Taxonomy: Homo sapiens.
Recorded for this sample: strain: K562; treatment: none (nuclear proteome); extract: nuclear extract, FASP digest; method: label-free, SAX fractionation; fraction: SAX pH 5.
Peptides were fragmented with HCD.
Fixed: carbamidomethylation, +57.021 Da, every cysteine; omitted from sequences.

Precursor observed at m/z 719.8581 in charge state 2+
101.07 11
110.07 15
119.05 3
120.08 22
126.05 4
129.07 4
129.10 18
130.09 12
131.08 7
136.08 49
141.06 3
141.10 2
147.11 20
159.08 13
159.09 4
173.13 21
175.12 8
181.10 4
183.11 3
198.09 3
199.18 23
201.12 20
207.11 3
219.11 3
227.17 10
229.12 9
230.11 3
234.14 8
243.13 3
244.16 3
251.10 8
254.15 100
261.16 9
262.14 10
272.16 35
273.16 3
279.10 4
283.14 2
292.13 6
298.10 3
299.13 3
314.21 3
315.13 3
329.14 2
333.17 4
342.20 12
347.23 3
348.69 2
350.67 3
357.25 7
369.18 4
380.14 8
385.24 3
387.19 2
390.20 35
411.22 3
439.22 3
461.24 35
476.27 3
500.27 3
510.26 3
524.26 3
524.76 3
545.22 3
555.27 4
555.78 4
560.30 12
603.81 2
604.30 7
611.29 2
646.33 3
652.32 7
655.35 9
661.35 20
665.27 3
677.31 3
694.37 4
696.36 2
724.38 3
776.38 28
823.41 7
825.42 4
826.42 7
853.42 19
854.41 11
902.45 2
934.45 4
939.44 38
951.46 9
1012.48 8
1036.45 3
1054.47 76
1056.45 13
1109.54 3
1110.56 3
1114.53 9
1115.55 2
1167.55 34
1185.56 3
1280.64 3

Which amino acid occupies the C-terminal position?
Lysine, written K.

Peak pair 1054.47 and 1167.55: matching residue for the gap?
Peak-to-peak difference 113.08; matches leucine or isoleucine (L/I), residue mass 113.08.

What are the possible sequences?
ASLLDYDTVAGADK (almost certain)

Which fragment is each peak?
101.07: internal-AG-28
129.07: internal-AG
129.10: y1-18
130.09: y1-17
131.08: a2
136.08: Imm-Y
141.06: b2-18
147.11: y1
159.08: b2
173.13: internal-SL-28
183.11: internal-SL-18
199.18: internal-LL-28
201.12: internal-SL
227.17: internal-LL
229.12: internal-LD
244.16: a3
251.10: internal-DY-28
254.15: b3-18
262.14: y2
272.16: b3
279.10: internal-DY
314.21: internal-SLL
315.13: internal-AGAD
333.17: y3
342.20: internal-LLD
357.25: a4
380.14: internal-YDT
385.24: b4
387.19: internal-DTVA
390.20: y4
461.24: y5
500.27: b5
560.30: y6
661.35: y7
776.38: y8
939.44: y9
1036.45: y10-18
1054.47: y10
1167.55: y11
1280.64: y12

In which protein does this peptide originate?
Splicing factor 3B subunit 3 (SF3B3, Q15393), residues 1036 to 1049.

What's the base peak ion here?
The ion b3-18 accounts for m/z 254.15: the first 3 residues (ASL), charge 1+ after loss of water.

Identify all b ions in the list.
b2, b3, b4 and b5.